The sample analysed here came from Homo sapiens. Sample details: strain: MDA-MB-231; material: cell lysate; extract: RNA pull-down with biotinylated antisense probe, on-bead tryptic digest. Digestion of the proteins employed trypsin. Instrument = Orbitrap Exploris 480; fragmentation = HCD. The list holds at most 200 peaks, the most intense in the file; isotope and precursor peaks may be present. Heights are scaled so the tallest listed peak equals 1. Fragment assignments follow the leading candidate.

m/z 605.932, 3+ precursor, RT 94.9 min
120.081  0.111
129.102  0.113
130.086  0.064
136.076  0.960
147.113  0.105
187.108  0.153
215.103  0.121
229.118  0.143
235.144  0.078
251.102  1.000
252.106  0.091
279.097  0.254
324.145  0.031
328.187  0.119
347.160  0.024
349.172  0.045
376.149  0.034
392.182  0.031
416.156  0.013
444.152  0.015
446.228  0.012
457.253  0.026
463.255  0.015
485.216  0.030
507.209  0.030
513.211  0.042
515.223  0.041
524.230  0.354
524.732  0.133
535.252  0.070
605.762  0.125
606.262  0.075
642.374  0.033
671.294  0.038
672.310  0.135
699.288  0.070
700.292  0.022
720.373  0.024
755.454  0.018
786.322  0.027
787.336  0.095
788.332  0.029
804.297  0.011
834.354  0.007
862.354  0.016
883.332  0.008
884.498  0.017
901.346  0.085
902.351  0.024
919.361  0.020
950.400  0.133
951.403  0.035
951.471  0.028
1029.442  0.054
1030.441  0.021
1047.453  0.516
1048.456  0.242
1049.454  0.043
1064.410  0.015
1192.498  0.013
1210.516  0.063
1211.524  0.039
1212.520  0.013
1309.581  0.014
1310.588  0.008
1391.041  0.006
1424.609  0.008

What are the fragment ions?
147.113 [y1 +K]; 349.172 [y3 +SD]; 535.252 [y4 +W]; 672.310 [y5 +H]; 787.336 [y6 +D]; 950.400 [y7 +Y]; 1047.453 [y8 +P]; 524.230 [y8²⁺]; 1210.516 [y9 +Y]; 1309.581 [y10 +V]; 1424.609 [y11 +D]; 279.097 [b2 +N(deam)Y]; 392.182 [b3 +L]; 507.209 [b4 +D]; 129.102 [y1-H2O]; 130.086 [y1-NH3]; 515.223 [y8-H2O²⁺]; 1192.498 [y9-H2O]; 251.102 [a2]; 187.108 [int DV-CO]; 215.103 [int DV]; 229.118 [int LD]; 324.145 [int HW]; 328.187 [int LDV]; 376.149 [int PYD]; 416.156 [int YDH]; 513.211 [int PYDH]; 699.288 [int PYDHW]; 786.322 [int PYDHWS]; 136.076 [Imm-Y]; 252.106 [a2 M+1]; 524.732 [y8²⁺ M+1]; 700.292 [int PYDHW M+1]; 951.403 [y7 M+1]; 1048.456 [y8 M+1]; 1049.454 [y8 M+2]; 1211.524 [y9 M+1]; 1212.520 [y9 M+2]; 1310.588 [y10 M+1]

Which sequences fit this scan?
N(deam)YLDVYPYDHWSDK
Est. probability: 0.98